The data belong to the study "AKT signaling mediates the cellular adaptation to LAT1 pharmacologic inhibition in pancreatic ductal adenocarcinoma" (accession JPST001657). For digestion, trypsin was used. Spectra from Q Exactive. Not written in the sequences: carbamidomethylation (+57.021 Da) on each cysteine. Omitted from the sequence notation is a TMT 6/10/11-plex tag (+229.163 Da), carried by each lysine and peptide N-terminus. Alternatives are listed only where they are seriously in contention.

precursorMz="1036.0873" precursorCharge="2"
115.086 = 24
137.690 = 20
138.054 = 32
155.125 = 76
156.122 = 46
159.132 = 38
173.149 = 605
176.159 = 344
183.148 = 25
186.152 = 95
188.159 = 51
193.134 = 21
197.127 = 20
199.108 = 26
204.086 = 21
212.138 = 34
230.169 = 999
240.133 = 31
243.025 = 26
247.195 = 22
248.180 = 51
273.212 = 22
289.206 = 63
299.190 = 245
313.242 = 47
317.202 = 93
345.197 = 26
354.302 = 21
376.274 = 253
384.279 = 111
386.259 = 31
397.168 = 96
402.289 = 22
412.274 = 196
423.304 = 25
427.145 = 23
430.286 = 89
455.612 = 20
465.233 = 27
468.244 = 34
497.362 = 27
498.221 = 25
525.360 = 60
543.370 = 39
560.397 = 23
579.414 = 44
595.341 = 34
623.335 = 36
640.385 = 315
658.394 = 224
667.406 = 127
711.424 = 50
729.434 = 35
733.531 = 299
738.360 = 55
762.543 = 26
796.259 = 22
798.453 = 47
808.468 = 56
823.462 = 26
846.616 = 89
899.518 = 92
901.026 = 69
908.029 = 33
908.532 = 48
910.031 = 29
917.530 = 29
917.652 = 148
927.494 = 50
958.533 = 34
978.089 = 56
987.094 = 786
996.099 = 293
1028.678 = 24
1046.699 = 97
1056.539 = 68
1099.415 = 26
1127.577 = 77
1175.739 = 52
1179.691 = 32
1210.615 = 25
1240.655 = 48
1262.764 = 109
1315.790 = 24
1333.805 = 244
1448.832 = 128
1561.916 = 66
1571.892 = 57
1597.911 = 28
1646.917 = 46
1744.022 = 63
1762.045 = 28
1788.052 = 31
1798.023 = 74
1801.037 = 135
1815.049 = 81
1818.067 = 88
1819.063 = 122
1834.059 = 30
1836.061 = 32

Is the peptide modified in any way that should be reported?
Yes. Modification entry: phosphorylation on S1.

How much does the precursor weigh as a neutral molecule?
Result 2070.160 Da; calc: (m/z − 1.00728) × 2.

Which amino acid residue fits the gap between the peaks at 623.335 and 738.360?
A gap of 115.025 fits aspartate (D), residue mass 115.027.

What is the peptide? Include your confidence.
S[+79.9663]LLDASEEAIKK
ID confidence: near certain, 99%

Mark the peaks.
230.17 [cleaved tag]; 987.09 [p-H3PO4++]; 640.39 [b4-H3PO4]; 733.53 [y2]; 376.27 [y1]; 1333.81 [y8]; 412.27 [b2-H3PO4]; 917.65 [y4]; 1448.83 [y9]; 667.41 [y8++]; 1262.76 [y7]; 1046.70 [y5]; 397.17 [b1]; 846.62 [y3]; 1127.58 [b9-H3PO4]; 1056.54 [b8-H3PO4]; 1561.92 [y10]; 525.36 [b3-H3PO4]; 738.36 [b4]; 1175.74 [y6]; 711.42 [b5-H3PO4]; 927.49 [b7-H3PO4]; 1240.66 [b10-H3PO4]; 798.45 [b6-H3PO4]; 623.34 [b3]; 595.34 [a3]; 1597.91 [b11-H3PO4]; 1315.79 [y8-H2O]; 1028.68 [y5-H2O]

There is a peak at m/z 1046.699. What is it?
The signal at m/z 1046.699 is annotated y5: the last 5 residues (EAIKK), charge 1+.

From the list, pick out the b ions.
b1, b3 and b4.

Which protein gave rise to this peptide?
Vinculin (VCL, P18206), residues 721 to 732.

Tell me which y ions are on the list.
y1, y2, y3, y4, y5, y6, y7, y8, y9 and y10.